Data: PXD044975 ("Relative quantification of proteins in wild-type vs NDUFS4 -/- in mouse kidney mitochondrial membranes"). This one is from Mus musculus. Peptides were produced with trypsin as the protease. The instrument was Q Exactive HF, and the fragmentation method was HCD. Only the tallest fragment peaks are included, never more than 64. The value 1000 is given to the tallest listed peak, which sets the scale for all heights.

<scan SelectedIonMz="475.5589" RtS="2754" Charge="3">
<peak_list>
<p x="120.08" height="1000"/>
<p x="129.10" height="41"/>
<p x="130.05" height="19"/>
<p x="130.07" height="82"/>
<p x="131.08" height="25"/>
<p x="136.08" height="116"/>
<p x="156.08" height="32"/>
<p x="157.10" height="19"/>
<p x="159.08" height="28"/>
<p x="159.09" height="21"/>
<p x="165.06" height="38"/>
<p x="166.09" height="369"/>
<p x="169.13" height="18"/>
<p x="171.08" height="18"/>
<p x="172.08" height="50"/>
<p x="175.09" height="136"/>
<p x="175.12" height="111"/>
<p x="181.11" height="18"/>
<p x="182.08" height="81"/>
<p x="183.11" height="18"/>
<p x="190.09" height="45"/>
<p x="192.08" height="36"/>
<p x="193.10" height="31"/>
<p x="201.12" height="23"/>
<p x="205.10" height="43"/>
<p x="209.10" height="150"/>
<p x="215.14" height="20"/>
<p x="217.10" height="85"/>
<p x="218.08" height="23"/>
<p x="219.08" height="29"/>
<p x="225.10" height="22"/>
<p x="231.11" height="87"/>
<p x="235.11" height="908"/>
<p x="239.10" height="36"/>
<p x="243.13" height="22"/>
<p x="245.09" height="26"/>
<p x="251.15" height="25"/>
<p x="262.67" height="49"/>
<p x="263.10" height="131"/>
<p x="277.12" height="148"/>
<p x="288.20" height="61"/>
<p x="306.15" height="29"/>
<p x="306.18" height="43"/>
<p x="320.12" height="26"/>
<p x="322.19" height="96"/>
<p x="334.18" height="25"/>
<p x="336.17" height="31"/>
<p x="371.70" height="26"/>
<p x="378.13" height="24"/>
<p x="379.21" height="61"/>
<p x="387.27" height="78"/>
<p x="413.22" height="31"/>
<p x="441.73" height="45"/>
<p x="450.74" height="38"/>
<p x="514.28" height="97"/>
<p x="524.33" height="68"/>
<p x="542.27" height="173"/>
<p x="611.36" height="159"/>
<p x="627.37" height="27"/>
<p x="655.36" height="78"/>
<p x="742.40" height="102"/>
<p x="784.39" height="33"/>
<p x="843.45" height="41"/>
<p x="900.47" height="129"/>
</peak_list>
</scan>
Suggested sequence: DFDFGTMSHVIR [99%]
Calculated mass: 1423.6554 Da; Matched intensity: 57%; Bonds covered: 10 of 11; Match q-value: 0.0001; Protein: NAD(P) transhydrogenase, mitochondrial (Nnt, Q61941); Taxon: Mus musculus; Observed mass: 1423.655 Da; Termini: one end was not made by the enzyme
Annotation: y1 (175.12), y2 (288.20), y3 (387.27), y4 (524.33), y4²⁺ (262.67), y5 (611.36), y5²⁺ (306.18), y6 (742.40), y6²⁺ (371.70), y7 (843.45), y8 (900.47), y8²⁺ (450.74), b2 (263.10), b3 (378.13), y7-H2O²⁺ (413.22), y8-H2O²⁺ (441.73), b2-H2O (245.09), a2 (235.11), GT-CO internal (131.08), GT internal (159.08), FG internal (205.10), MS internal (219.08), SH internal (225.10), FGT internal (306.15), DFG internal (320.12), imm F (120.08)